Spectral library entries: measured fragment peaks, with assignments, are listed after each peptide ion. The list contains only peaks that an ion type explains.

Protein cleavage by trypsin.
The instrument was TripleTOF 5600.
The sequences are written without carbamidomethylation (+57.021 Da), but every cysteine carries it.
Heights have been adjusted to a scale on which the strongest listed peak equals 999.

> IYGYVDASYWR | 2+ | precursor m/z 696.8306
136.08 ... 144 imm Y; 175.12 ... 48 y1; 221.09 ... 24 internal-YG; 249.16 ... 294 a2; 277.16 ... 139 b2; 316.16 ... 30 b3-H2O; 334.18 ... 114 b3; 361.20 ... 42 y2;
469.25 ... 102 a4; 483.23 ... 43 internal-YGYV; 497.24 ... 95 b4; 524.27 ... 59 y3; 596.31 ... 53 b5; 611.28 ... 27 y4; 682.33 ... 180 y5; 687.83 ... 27 precursor-H2O++;
797.35 ... 265 y6; 896.42 ... 354 y7; 897.41 ... 53 y7 13C; 1059.48 ... 98 y8; 1098.54 ... 19 y9-H2O; 1099.50 ... 18 y9-NH3; 1116.51 ... 705 y9; 1279.56 ... 125 y10;
1392.65 ... 999 precursor
Conf.: 99%

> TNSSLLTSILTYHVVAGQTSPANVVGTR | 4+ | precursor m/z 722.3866
175.12 ... 202 y1; 216.10 ... 299 b2; 283.14 ... 336 internal-PAN; 316.16 ... 179 y3-NH3; 333.19 ... 319 y3; 372.15 ... 219 b4-H2O; 432.26 ... 578 y4; 450.75 ... 216 y9++;
501.24 ... 266 internal-TYHV; 531.31 ... 236 y5; 598.31 ... 157 b6-H2O; 599.30 ... 159 b6-NH3; 616.34 ... 179 b6; 628.36 ... 217 y6-NH3; 645.37 ... 539 y6; 716.38 ... 478 b13++;
716.40 ... 238 y7; 786.41 ... 163 b8-H2O; 795.44 ... 154 y23+++; 796.42 ... 256 y8-NH3; 804.41 ... 157 b8; 813.46 ... 999 y8; 879.45 ... 207 b17++; 900.45 ... 159 b9-NH3;
900.50 ... 358 y9; 1001.54 ... 339 y10; 1970.01 ... 281 y19
Conf.: 99%